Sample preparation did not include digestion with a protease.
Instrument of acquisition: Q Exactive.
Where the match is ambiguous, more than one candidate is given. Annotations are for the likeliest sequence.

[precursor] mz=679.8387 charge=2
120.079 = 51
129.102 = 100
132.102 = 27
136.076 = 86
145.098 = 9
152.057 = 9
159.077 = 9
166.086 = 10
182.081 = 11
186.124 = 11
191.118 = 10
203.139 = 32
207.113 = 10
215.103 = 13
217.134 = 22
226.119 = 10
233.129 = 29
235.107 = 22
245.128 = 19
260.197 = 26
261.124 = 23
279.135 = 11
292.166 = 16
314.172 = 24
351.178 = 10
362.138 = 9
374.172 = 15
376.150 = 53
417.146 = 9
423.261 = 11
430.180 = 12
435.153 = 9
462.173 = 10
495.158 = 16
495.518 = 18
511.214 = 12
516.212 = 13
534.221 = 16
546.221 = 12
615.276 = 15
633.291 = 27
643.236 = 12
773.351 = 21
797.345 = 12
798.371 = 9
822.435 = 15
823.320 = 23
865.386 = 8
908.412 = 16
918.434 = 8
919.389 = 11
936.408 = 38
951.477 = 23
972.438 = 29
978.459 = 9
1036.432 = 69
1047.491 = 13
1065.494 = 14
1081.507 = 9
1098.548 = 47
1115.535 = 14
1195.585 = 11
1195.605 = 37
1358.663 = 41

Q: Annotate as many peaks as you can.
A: 132.102 [y1 +L] | 260.197 [y2 +K] | 423.261 [y3 +Y] | 822.435 [y7] | 951.477 [y8 +E] | 1098.548 [y9 +F] | 1195.605 [y10 +P] | 261.124 [b2 +YP] | 823.320 [b7] | 936.408 [b8 +I] | 919.389 [b8-NH3] | 233.129 [a2] | 908.412 [a8] | 1358.663 [parent] | 374.172 [int PFE] | 546.221 [int PFEGD] | 120.079 [imm F] | 136.076 [imm Y]

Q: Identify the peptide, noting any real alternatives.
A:
  YPFEGDNIYKL | 0.99

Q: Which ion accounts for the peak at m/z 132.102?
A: Identity of m/z 132.102: y1 - the last residue (L), charge 1+.

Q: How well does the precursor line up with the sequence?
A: The m/z calculates to 679.8350, so the error is +5.5 ppm.